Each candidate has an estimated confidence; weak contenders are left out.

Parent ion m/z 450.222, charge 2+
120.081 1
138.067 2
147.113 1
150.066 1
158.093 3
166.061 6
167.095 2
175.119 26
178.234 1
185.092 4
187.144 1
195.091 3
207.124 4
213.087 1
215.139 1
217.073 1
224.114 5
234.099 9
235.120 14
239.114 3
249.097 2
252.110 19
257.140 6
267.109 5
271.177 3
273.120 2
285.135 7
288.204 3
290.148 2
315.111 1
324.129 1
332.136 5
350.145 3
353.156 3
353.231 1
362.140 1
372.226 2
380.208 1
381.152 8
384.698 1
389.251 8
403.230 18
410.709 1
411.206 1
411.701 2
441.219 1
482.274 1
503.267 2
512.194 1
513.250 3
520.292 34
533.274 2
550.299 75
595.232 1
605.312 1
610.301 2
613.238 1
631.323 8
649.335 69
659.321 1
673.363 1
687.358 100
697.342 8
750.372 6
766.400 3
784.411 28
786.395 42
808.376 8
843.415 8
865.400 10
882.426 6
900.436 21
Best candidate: DPHFLDR
Estimated confidence: 99%
Modified residues: none
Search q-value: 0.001
Measured neutral mass: 898.429 Da
Residues whose order the peaks leave open: none
Annotated peaks: y5 (687.358), y4 (550.299), y6 (784.411), y1 (175.119), y3 (403.230), internal PH (235.120), internal HF (285.135), internal HF-28 (257.140), b3-18 (332.136), a2 (185.092), internal PH-28 (207.124), internal HFLD (513.250), y1-17 (158.093), b3 (350.145), y6-18 (766.400), y4-17 (533.274), y2-17 (273.120), y2 (290.148), b5 (610.301), parent-18(2+) (441.219), imm(F) (120.081), b2 (213.087)

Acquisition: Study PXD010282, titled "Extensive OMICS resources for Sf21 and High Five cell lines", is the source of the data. Organisms in this study: Spodoptera frugiperda and Trichoplusia ni. Conditions of this sample: strain: High Five; material: cells; extract: tryptic peptides, high pH reversed-phase prefractionated; method: MaxQuant Andromeda peak list, HCD FTMS. The proteins were cleaved with trypsin. Charge deconvolution was applied to those fragments whose charge was readable.